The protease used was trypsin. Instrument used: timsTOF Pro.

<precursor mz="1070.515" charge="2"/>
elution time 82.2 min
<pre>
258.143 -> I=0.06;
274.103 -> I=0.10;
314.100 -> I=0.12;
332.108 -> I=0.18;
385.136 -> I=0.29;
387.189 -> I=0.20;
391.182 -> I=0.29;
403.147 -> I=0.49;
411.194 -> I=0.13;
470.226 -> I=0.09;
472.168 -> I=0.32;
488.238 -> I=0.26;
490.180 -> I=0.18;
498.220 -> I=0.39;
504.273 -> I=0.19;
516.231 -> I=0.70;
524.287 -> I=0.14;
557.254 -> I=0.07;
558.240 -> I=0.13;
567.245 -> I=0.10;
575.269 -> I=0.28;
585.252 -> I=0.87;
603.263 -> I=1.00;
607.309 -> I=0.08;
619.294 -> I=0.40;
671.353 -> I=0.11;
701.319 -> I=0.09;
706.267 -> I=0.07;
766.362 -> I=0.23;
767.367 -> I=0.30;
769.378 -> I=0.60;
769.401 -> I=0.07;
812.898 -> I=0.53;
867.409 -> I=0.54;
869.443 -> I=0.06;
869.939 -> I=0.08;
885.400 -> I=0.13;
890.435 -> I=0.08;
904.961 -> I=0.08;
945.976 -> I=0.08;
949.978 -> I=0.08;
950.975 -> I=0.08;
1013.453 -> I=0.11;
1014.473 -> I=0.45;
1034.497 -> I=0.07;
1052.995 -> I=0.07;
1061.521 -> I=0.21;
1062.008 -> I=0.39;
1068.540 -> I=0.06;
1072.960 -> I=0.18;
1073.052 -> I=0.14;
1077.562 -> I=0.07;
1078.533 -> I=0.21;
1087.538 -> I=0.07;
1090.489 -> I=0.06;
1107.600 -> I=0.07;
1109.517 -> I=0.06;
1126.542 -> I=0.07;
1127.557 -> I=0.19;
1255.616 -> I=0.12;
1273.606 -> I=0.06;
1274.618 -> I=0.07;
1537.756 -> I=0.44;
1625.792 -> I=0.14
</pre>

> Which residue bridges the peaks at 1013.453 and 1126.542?
The gap comes to 113.089. The residue that fits is leucine or isoleucine (L/I), residue mass 113.084.

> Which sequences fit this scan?
ESDALSPGQQLFTFDIDEK
Est. probability: 0.99

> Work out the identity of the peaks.
258.14: y2-H2O, 274.10: int. SDA, 314.10: b3-H2O, 332.11: b3, 385.14: b4-H2O, 387.19: int. SDAL, 391.18: y3, 403.15: b4, 488.24: a5, 498.22: b5-H2O, 504.27: y4, 516.23: b5, 524.29: int. PGQQL, 575.27: a6, 585.25: b6-H2O, 603.26: b6, 619.29: y5, 671.35: int. PGQQLF, 766.36: y6, 769.38: y13 2+, 812.90: y14 2+, 867.41: y7, 869.44: y15 2+, 869.94: y15 2+ iso1, 885.40: b9, 904.96: y16 2+, 1013.45: b10, 1014.47: y8, 1062.01: precursor-NH3 2+, 1109.52: b11-NH3, 1126.54: b11, 1127.56: y9, 1255.62: y10, 1273.61: b12, 1274.62: b12 iso1, 1537.76: y13